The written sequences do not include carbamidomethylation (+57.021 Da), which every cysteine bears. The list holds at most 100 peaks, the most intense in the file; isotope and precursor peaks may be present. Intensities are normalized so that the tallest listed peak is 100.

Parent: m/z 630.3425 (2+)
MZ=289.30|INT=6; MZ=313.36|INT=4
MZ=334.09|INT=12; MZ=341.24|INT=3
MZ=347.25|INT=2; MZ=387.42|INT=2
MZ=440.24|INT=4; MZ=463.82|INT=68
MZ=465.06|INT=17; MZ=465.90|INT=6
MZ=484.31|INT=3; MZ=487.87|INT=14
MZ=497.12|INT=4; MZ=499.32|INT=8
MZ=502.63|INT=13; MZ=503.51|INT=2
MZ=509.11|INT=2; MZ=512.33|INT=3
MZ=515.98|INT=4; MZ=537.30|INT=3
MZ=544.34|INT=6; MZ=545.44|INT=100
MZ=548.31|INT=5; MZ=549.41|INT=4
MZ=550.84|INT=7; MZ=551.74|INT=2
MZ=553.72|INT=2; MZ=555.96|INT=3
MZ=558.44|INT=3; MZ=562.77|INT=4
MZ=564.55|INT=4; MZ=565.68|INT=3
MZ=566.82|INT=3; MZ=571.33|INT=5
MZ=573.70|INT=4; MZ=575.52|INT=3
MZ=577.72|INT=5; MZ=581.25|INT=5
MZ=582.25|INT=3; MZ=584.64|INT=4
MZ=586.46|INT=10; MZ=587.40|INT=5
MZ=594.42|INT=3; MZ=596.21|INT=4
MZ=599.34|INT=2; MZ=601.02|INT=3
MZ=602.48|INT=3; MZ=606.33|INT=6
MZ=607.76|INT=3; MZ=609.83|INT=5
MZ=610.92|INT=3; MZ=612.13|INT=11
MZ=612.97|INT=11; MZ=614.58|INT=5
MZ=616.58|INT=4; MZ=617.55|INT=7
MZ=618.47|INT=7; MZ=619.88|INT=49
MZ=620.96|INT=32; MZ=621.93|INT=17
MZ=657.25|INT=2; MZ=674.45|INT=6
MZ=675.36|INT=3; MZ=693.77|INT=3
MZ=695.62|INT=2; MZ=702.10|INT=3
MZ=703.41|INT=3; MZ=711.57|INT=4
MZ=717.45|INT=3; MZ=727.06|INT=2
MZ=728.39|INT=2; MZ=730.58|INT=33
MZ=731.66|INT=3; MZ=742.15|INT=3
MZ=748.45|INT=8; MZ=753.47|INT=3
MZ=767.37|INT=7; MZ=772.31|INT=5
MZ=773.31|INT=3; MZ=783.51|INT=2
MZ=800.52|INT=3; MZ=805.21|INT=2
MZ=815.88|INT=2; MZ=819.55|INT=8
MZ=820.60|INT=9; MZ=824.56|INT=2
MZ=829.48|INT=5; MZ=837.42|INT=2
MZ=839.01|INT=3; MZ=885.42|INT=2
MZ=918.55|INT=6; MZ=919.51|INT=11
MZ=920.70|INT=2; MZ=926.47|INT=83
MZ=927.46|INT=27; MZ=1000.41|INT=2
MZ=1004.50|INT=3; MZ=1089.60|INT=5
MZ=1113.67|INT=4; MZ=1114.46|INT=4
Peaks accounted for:
499.32,y5
586.46,y6
772.31,y7
829.48,y8
926.47,y9
463.82,y9 2+
1089.60,y10
545.44,y10 2+
334.09,b3
1000.41,b10
1113.67,b11
587.40,y6 M+1
773.31,y7 M+1
927.46,y9 M+1
First choice: AVYPGWSPAAIK
Probability correct: 99%
Elemental formula: C61H90N14O15
Share of listed intensity explained: 41%
Bonds covered: 8 of 11
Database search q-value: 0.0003
Precursor neutral mass: 1258.670 Da

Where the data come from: The specimen is from Ceratopteris richardii. Sample details: run type: fraction series; material: frond extract; extract: native extract, size exclusion chromatography. Cleaved with trypsin. Acquisition instrument: Orbitrap Fusion. Fragment tolerance: 0.5 m/z.